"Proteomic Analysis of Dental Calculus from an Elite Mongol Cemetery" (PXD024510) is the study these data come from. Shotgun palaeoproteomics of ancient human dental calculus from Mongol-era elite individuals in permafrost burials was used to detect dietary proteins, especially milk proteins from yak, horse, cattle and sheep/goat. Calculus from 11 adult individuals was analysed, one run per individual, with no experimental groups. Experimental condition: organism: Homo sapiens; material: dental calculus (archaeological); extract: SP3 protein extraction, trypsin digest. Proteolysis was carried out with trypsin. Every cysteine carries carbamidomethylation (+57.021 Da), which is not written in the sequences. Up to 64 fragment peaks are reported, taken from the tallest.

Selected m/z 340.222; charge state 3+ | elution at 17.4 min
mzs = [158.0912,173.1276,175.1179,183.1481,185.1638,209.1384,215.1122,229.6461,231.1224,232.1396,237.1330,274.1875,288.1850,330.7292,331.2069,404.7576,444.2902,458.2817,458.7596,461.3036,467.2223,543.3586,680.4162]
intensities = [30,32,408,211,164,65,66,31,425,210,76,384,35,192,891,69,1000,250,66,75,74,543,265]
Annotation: 175.1179 [y1], 232.1396 [y2], 331.2069 [y3], 444.2902 [y4], 543.3586 [y5], 680.4162 [y6], 404.7576 [y7^2], 461.3036 [y8^2], 288.1850 [b5^2], 158.0912 [y1-17], 215.1122 [y2-17], 458.2817 [b4-18], 229.6461 [b4-18^2], 183.1481 [a2], 209.1384 [HV-28 internal], 237.1330 [HV internal]
Possible identities:
1. PLKHVIVGR 0.99
Modified residues: none; Elemental formula: C47H83N15O10; Intensity explained: 76%; Bonds covered: 8 of 8; Measured neutral mass: 1017.644 Da; Specificity: one end was not made by the enzyme